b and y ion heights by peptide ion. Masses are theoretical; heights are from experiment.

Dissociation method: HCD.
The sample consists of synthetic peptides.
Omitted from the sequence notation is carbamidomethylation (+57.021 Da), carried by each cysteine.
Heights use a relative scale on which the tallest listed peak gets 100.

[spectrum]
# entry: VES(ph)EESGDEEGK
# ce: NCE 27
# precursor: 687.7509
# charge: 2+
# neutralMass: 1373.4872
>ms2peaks
147.113 → 7 = y1 | 204.134 → 36 = y2 | 229.118 → 77 = b2 | 333.177 → 17 = y3 | 396.117 → 12 = b3
462.219 → 14 = y4 | 577.246 → 7 = y5 | 634.268 → 85 = y6 | 654.202 → 16 = b5 | 721.300 → 100 = y7
850.342 → 57 = y8 | 979.385 → 25 = y9 | 1146.383 → 84 = y10

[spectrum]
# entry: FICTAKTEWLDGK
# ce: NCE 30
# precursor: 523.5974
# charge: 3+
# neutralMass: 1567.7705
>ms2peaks
147.113 → 20 = y1 | 204.134 → 39 = y2 | 261.160 → 16 = b2 | 319.161 → 16 = y3 | 421.190 → 3 = b3
432.245 → 8 = y4 | 488.759 → 5 = y8^2 | 574.801 → 15 = y10^2 | 618.325 → 9 = y5 | 654.816 → 100 = y11^2
711.358 → 15 = y12^2 | 721.370 → 1 = b6 | 747.367 → 6 = y6 | 848.415 → 14 = y7 | 976.510 → 5 = y8
1047.547 → 5 = y9 | 1148.595 → 2 = y10

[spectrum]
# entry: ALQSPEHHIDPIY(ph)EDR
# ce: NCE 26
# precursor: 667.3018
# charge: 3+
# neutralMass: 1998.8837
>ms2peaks
175.119 → 9 = y1 | 185.128 → 21 = b2 | 290.146 → 4 = y2 | 313.187 → 13 = b3 | 400.219 → 7 = b4
436.681 → 32 = y6^2 | 450.720 → 3 = b8^2 | 494.195 → 4 = y7^2 | 507.262 → 3 = b9^2 | 564.775 → 45 = b10^2
613.302 → 3 = b11^2 | 619.266 → 5 = y9^2 | 662.218 → 6 = y4 | 669.844 → 2 = b12^2 | 687.796 → 16 = y10^2
752.317 → 5 = y11^2 | 791.359 → 1 = b13^2 | 800.843 → 63 = y12^2 | 844.359 → 100 = y13^2 | 855.880 → 1 = b14^2
872.355 → 53 = y6 | 908.389 → 10 = y14^2 | 913.393 → 3 = b15^2 | 964.931 → 1 = y15^2 | 987.382 → 15 = y7
1100.466 → 4 = y8 | 1128.543 → 8 = b10 | 1237.525 → 3 = y9

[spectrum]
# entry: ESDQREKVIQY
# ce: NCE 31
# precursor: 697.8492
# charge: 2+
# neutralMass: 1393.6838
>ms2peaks
182.081 → 23 = y1 | 217.082 → 6 = b2 | 310.140 → 83 = y2 | 423.224 → 23 = y3 | 437.207 → 5 = b7^2
486.741 → 47 = b8^2 | 532.298 → 53 = y8^2 | 543.283 → 30 = b9^2 | 607.312 → 45 = b10^2 | 633.328 → 16 = y10^2
745.311 → 14 = b6 | 779.430 → 2 = y6 | 873.406 → 49 = b7 | 935.531 → 4 = y7 | 972.474 → 77 = b8
1085.559 → 100 = b9 | 1178.616 → 3 = y9 | 1213.617 → 4 = b10

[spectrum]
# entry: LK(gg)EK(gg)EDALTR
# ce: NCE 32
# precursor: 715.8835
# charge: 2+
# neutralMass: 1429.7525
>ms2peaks
175.119 → 9 = y1 | 276.167 → 11 = y2 | 356.229 → 14 = b2 | 389.251 → 6 = y3 | 460.288 → 26 = y4
485.272 → 9 = b3 | 575.315 → 16 = y5 | 659.341 → 58 = y9^2 | 704.357 → 26 = y6 | 727.410 → 3 = b4
856.452 → 2 = b5 | 946.495 → 39 = y7 | 971.479 → 4 = b6 | 1042.516 → 2 = b7 | 1075.538 → 100 = y8
1155.600 → 2 = b8 | 1317.676 → 3 = y9

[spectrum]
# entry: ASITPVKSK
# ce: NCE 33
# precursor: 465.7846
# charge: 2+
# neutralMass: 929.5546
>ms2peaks
147.113 → 13 = y1 | 159.076 → 13 = b2 | 234.145 → 10 = y2 | 272.160 → 6 = b3 | 279.684 → 14 = y5^2
330.208 → 9 = y6^2 | 362.240 → 23 = y3 | 373.208 → 12 = b4 | 386.750 → 1 = y7^2 | 430.266 → 7 = y8^2
461.308 → 8 = y4 | 558.361 → 100 = y5 | 659.409 → 64 = y6 | 772.493 → 14 = y7 | 784.456 → 2 = b8
859.525 → 5 = y8